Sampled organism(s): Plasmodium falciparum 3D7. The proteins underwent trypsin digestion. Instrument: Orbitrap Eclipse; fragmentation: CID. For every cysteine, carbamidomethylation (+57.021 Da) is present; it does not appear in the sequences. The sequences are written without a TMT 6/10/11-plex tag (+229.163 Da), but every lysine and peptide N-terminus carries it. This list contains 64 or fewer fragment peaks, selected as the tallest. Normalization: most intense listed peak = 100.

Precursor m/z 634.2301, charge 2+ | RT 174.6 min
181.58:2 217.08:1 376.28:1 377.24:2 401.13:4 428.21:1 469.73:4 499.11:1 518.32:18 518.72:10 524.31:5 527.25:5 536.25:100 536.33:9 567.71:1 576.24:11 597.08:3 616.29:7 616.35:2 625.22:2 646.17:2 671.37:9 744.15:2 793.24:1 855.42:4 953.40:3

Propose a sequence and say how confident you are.
1) FFFS[Phospho]DT[Phospho]D (confident, 99%)

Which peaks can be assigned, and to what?
217.08 y2-H3PO4, 377.24 b1, 499.11 y4-H3PO4, 524.31 b2, 597.08 y4, 625.22 precursor-H2O^2+, 646.17 y5-H3PO4, 671.37 b3, 744.15 y5, 793.24 y6-H3PO4, 855.42 b5-H3PO4, 953.40 b5

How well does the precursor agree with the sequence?
The m/z should be 634.2298 in theory, so the error is +0.5 ppm.

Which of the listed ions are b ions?
b1, b2, b3 and b5.

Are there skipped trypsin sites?
No.